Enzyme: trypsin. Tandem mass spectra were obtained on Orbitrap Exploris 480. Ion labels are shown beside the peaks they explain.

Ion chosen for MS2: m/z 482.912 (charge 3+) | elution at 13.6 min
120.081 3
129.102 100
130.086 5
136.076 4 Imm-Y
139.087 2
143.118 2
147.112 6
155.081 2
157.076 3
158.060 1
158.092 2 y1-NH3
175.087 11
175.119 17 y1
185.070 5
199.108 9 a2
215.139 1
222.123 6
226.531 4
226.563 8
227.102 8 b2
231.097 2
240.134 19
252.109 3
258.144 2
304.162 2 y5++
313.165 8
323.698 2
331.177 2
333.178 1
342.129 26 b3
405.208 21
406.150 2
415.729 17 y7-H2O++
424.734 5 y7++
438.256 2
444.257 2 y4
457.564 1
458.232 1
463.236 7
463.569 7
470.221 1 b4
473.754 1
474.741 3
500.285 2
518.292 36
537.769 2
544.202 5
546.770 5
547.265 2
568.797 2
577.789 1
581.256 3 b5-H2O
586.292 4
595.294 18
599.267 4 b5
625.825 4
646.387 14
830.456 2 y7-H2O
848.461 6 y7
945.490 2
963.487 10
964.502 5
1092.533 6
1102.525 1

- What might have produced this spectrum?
  - EPDKEIQYTPAR, probability 0.98

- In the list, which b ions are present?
  b2, b3, b4 and b5.

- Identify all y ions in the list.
  y1, y4, y5 and y7.

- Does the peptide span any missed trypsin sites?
  Missed sites: 1, after K4.